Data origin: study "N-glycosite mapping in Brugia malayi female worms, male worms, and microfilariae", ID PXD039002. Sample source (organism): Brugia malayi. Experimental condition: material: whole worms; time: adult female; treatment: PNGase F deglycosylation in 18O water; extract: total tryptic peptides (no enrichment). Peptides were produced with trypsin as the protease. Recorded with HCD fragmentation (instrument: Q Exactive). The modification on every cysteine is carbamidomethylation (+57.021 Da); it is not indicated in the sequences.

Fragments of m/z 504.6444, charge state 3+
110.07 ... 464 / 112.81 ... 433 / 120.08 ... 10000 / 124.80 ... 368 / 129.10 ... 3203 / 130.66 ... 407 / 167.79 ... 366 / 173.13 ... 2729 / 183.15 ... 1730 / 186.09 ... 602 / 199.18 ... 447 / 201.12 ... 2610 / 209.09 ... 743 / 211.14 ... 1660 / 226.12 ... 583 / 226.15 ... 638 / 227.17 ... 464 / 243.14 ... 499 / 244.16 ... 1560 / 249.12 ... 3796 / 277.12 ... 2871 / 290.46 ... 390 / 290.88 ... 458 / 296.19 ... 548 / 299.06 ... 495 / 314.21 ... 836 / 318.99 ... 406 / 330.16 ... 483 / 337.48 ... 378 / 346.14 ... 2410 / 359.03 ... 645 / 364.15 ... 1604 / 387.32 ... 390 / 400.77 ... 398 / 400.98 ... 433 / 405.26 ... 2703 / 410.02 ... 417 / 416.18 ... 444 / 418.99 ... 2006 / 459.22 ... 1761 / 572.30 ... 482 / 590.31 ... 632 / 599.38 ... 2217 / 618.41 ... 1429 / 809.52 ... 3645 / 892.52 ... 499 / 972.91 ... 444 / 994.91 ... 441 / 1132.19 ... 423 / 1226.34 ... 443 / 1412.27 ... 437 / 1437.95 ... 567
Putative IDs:
* FESIILPILNKPK 0.99
Formula: C73H122N16O18; Calculated monoisotopic mass: 1510.9123 Da; Precursor error: -0.6 ppm; Intensity explained: 78%; Cleavages seen: 6 of 12; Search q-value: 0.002; Protein: BMA-HSP-110 (bma-hsp-110, A0A0K0IYH1); Residues the ladder does not order: F1-E2, P7-I8, L9-K11, P12-K13
Interpreted peaks: 120.08 immonium F | 129.10 y1-H2O | 173.13 int SI-CO | 183.15 int LP-CO | 199.18 int II-CO | 201.12 int SI | 211.14 int LP | 226.15 y2-H2O | 227.17 int II | 243.14 int NK | 244.16 y2 | 249.12 a2 | 277.12 b2 | 296.19 int SII-H2O | 314.21 int SII | 330.16 int ESI | 346.14 b3-H2O | 364.15 b3 | 405.26 y7²⁺ | 459.22 b4-H2O | 572.30 b5-H2O | 590.31 b5 | 599.38 y5 | 618.41 y11²⁺ | 809.52 y7